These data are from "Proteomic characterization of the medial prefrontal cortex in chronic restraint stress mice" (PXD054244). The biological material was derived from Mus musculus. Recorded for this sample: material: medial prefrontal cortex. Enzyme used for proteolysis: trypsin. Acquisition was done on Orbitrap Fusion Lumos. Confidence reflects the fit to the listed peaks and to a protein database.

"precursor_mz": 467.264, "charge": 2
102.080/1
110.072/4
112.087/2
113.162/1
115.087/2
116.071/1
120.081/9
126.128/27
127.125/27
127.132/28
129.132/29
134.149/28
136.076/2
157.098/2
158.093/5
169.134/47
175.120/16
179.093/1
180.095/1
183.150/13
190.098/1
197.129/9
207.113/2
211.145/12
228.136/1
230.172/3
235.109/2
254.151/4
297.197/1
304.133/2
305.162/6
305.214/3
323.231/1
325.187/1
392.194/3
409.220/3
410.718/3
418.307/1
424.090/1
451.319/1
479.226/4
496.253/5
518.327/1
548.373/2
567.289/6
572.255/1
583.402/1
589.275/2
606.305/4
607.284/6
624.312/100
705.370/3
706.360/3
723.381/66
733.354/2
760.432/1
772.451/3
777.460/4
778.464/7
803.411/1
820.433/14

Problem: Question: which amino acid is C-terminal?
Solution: Residue: arginine (R).

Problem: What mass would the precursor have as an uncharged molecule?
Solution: Taking the proton mass 1.00728 off the m/z and then multiplying by 2 gives 932.513 Da.

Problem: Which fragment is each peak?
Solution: 175.120 -> y1 +R, 409.220 -> y3 +SF, 496.253 -> y4 +S, 567.289 -> y5 +A, 624.312 -> y6 +G, 723.381 -> y7 +V, 820.433 -> y8 +P, 410.718 -> y8(2+), 211.145 -> b2 +LP, 158.093 -> y1-17, 305.162 -> y2-17, 392.194 -> y3-17, 479.226 -> y4-17, 606.305 -> y6-18, 607.284 -> y6-17, 705.370 -> y7-18, 706.360 -> y7-17, 803.411 -> y8-17, 183.150 -> a2, 157.098 -> int. VG, 169.134 -> int. PV-28, 197.129 -> int. PV, 207.113 -> int. SF-28, 228.136 -> int. VGA, 235.109 -> int. SF, 254.151 -> int. PVG, 325.187 -> int. PVGA, 112.087 -> imm. R-17, 120.081 -> imm. F

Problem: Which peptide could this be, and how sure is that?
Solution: LPVGASSFR - 99%